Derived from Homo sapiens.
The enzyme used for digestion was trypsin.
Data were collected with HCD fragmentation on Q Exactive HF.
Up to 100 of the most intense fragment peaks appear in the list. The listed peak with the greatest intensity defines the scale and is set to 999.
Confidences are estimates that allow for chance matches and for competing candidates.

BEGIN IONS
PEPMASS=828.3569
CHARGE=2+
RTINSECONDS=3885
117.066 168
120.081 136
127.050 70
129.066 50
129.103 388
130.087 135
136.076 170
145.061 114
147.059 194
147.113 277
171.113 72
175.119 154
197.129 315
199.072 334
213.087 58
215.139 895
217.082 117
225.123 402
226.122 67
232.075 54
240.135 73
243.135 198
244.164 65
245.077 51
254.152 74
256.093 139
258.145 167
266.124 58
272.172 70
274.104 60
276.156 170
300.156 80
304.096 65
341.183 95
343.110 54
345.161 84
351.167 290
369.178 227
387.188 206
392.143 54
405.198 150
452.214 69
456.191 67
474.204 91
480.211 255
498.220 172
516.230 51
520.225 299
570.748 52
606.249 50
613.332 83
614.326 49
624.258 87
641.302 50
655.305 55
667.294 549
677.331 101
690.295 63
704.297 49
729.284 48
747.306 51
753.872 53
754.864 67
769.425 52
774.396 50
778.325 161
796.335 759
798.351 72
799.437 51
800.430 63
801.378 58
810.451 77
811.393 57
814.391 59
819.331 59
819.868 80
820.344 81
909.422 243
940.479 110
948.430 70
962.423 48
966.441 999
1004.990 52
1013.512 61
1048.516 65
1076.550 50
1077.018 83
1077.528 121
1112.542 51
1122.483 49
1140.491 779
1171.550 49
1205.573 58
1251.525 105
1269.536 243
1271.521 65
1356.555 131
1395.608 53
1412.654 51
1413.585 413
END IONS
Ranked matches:
- ELGSEC[+71.0371]GIEFDEEK - very likely, 90%
PTMs: propionamide on C6
Formula: C69H106N16O29S
Theoretical neutral mass: 1654.7032 Da
Error: -2.4 ppm
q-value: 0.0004
Source protein: Dolichyl-diphosphooligosaccharide--protein glycosyltransferase 48 kDa subunit (DDOST, P39656)
Residues: 140-153
Taxon: Homo sapiens
Peaks accounted for: int GS-CO 117.066; immonium F 120.081; int GS-H2O 127.050; y(1)-H2O 129.103; y(1)-NH3 130.087; int GS 145.061; y(1) 147.113; int LG 171.113; int SE-H2O 199.072; a(2) 215.139; int SE 217.082; b(2)-H2O 225.123; int C[+71.0371]G 232.075; b(2) 243.135; int DE 245.077; int GSE-H2O 256.093; y(2)-H2O 258.145; int GSE 274.104; y(2) 276.156; b(3) 300.156; int EC[+71.0371] 304.096; int C[+71.0371]GI 345.161; b(4)-H2O 369.178; b(4) 387.188; int EFD 392.143; y(3) 405.198; int EC[+71.0371]GI 474.204; b(5)-H2O 498.220; b(5) 516.230; y(4) 520.225; y(9)^2+ 570.748; y(5) 667.294; b(7)-H2O 729.284; b(7) 747.306; y(6)-H2O 778.325; y(6) 796.335; y(7) 909.422; y(8)-H2O 948.430; y(8) 966.441; y(9)-H2O 1122.483; y(9) 1140.491; b(11) 1251.525; y(10) 1269.536; y(11) 1356.555; y(12) 1413.585